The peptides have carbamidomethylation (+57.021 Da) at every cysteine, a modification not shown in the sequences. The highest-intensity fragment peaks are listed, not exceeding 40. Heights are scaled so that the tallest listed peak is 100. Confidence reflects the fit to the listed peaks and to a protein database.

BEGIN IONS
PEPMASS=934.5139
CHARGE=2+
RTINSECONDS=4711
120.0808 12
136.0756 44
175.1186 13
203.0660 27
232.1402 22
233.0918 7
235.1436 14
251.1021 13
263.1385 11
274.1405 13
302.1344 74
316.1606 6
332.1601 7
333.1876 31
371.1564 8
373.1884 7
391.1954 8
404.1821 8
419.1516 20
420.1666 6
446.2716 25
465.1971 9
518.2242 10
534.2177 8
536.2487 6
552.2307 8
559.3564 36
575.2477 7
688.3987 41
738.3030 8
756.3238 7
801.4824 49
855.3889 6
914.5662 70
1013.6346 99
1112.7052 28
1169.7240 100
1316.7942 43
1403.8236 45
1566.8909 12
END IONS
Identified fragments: y1 175.1186; y2 232.1402; y3 333.1876; y4 446.2716; y5 559.3564; y6 688.3987; y7 801.4824; y8 914.5662; y9 1013.6346; y10 1112.7052; y11 1169.7240; y12 1316.7942; y13 1403.8236; y14 1566.8909; b2 203.0660; b3 302.1344; b4 465.1971; b5 552.2307; b7 756.3238; b8 855.3889; y3-NH3 316.1606; b5-H2O 534.2177; b7-H2O 738.3030; a3 274.1405; YS-H2O internal 233.0918; VY-CO internal 235.1436; YS internal 251.1021; VY internal 263.1385; SFGV internal 391.1954; immonium F 120.0808; immonium Y 136.0756
Peptide: SDVYSFGVVLLELLTGR [99%]
PTMs: none
Chemical formula: C86H138N20O26
Calculated monoisotopic mass: 1867.0091 Da
Observed mass: 1867.013 Da
Stretches of unproven order: S1-D2

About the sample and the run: The enzyme used for digestion was trypsin. Recorded with HCD fragmentation (instrument: Q Exactive HF).